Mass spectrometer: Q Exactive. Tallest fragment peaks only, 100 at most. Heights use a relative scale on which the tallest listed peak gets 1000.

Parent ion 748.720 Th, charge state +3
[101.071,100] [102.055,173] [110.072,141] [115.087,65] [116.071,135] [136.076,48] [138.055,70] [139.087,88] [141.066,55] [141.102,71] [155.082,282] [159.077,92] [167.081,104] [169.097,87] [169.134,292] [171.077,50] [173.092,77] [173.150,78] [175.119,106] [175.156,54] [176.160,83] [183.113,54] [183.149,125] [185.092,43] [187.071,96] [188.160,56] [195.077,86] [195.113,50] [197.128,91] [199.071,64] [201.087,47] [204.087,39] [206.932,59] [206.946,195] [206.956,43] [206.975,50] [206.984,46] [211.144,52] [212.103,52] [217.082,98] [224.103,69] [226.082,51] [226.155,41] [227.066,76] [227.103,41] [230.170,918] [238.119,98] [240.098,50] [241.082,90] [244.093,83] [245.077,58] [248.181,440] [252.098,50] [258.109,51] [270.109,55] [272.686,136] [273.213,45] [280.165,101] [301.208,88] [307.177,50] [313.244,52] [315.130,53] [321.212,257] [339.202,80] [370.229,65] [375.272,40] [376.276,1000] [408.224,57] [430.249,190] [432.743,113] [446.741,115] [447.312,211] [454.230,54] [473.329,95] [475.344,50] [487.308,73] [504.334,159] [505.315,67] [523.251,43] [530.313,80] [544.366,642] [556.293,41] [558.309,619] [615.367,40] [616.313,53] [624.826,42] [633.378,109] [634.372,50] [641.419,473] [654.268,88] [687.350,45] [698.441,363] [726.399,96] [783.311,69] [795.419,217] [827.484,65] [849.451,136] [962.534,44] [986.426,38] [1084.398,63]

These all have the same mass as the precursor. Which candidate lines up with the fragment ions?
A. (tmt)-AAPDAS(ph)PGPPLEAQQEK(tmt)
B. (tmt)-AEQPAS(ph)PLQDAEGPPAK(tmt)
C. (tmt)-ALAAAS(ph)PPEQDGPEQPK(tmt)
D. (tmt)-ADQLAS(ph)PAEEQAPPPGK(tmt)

B; (tmt)-AEQPAS(ph)PLQDAEGPPAK(tmt). Matched b and y ions by option: 5 for A, 12 for B, 4 for C and 2 for D.

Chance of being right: 0.90
Ions assigned: 376.28 (y1) | 447.31 (y2) | 544.37 (y3) | 272.69 (y3 2+) | 641.42 (y4) | 321.21 (y4 2+) | 698.44 (y5) | 827.48 (y6) | 301.21 (b1) | 430.25 (b2) | 558.31 (b3) | 726.40 (b5) | 273.21 (a1) | 530.31 (a3) | 240.10 (AEG-H2O internal) | 258.11 (AEG internal) | 315.13 (QDA internal) | 339.20 (PLQ internal) | 454.23 (PLQD internal) | 101.07 (imm(Q)) | 102.06 (imm(E)) | 230.17 (cleaved tag)